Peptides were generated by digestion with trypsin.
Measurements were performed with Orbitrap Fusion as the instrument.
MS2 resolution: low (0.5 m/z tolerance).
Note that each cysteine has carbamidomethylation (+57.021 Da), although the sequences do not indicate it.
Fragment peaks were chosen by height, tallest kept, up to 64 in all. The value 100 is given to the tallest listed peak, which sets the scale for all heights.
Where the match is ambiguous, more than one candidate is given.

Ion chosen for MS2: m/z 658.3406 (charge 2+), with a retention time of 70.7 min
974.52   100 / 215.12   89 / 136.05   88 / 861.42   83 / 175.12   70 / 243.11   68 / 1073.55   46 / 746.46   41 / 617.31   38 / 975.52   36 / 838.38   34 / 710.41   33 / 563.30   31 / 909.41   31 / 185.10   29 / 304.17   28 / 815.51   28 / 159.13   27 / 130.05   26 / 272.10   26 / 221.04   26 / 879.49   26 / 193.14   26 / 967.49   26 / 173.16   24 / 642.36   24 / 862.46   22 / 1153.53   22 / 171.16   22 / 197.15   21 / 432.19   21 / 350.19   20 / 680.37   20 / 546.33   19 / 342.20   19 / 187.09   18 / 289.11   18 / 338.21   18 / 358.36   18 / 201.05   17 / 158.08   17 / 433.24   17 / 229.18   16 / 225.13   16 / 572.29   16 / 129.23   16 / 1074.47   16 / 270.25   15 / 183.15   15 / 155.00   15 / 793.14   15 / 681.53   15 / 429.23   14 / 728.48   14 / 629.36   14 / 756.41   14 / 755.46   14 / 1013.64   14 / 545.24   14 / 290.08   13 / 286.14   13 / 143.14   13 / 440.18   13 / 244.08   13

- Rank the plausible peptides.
  ELVLDEALEER
Match probability: 0.99

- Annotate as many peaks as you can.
  y8	974.52
a2	215.12
y7	861.42
y1	175.12
b2	243.11
y9	1073.55
y6	746.46
y5	617.31
y8 isotope	975.52
y2	304.17
y7 isotope	862.46
y4	546.33
b3	342.20
y1-NH3	158.08
y3	433.24
b2-H2O	225.13
y9 isotope	1074.47
y2-H2O	286.14

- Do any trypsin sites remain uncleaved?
  Count: 0.